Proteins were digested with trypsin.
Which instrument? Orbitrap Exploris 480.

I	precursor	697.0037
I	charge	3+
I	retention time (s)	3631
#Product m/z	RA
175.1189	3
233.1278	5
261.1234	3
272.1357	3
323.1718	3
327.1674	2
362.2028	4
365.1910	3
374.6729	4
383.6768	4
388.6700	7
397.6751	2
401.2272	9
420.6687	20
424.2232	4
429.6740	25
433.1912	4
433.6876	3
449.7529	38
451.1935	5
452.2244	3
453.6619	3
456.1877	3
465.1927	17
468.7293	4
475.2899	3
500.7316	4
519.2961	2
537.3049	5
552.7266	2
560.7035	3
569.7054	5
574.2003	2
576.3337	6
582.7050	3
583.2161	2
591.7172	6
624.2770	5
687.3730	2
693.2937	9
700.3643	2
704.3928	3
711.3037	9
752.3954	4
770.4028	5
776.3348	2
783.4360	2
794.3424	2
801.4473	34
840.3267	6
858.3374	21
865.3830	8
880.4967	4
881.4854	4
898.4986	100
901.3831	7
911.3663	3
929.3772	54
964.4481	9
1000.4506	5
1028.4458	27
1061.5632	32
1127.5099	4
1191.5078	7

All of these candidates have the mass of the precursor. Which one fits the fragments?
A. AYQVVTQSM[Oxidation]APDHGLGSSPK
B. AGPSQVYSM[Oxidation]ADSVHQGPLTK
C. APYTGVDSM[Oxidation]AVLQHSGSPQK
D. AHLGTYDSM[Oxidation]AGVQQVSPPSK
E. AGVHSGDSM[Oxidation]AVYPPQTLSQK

Result: E, AGVHSGDSM[Oxidation]AVYPPQTLSQK.

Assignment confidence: confident, 99%
Peak annotations: y3+ at 362.2028, y4+ at 475.2899, y5+ at 576.3337, y6+ at 704.3928, y7+ at 801.4473, y7++ at 401.2272, y8+ at 898.4986, y8++ at 449.7529, y9+ at 1061.5632, b4+ at 365.1910, b5+ at 452.2244, b7+ at 624.2770, b8+ at 711.3037, b9+ at 858.3374, b9++ at 429.6740, b10+ at 929.3772, b10++ at 465.1927, b11+ at 1028.4458, b12+ at 1191.5078, y6-NH3+ at 687.3730, y7-H2O+ at 783.4360, b8-H2O+ at 693.2937, b9-CH4SO+ at 794.3424, b9-H2O+ at 840.3267, b9-H2O++ at 420.6687, b10-CH4SO+ at 865.3830, b10-H2O+ at 911.3663, b10-H2O++ at 456.1877, b11-CH4SO+ at 964.4481, b12-CH4SO+ at 1127.5099, a10+ at 901.3831, a11+ at 1000.4506, int(YP-CO) at 233.1278, int(YP) at 261.1234, int(PPQ) at 323.1718, int(PQT) at 327.1674, int(PPQTL) at 537.3049